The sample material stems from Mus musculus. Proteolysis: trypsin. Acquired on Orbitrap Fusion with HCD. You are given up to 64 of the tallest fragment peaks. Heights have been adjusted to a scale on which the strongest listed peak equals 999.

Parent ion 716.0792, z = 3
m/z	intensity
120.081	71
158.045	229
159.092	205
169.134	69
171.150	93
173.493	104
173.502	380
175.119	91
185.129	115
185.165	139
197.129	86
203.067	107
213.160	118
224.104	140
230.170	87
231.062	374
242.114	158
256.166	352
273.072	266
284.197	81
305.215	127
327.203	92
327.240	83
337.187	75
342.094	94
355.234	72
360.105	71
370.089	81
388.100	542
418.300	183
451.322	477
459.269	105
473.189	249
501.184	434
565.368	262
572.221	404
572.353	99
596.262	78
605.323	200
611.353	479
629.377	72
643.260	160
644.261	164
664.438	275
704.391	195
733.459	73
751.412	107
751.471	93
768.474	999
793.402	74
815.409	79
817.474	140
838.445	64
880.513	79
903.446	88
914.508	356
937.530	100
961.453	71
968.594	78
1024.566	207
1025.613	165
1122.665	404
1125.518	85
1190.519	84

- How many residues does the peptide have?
  Number of residues: 19.

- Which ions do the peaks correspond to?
  y1 +R = 175.12 | y5 = 459.27 | y6 +L = 572.35 | y8 +PV = 768.47 | y10 +SL = 968.59 | y11 +G = 1025.61 | y12 +P = 1122.67 | b1 +[TMTpro]-L = 418.30 | b2 +F = 565.37 | b3 +V = 664.44 | b4 +S = 751.47 | b5 +E = 880.51 | b6 +G = 937.53 | b7 +S = 1024.57 | b4-H2O = 733.46 | internal GSP-H2O = 224.10 | internal GSP = 242.11 | internal LAA = 256.17 | internal VLA = 284.20 | internal LAAA = 327.20 | internal VLAA = 355.23 | imm(F) = 120.08 | cleaved tag = 305.22

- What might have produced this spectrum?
  [TMTpro]-LFVSEGSPGSLPVLAAAAR (confident)

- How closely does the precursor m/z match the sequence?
  Since the calculated m/z is 716.0779, the error works out to +1.8 ppm.

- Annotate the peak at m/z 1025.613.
  The signal at m/z 1025.613 is annotated y11: the last 11 residues (GSLPVLAAAAR), charge 1+.

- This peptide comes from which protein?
  Methionine--tRNA ligase, cytoplasmic (Mars1, Q68FL6), residues 3 to 21.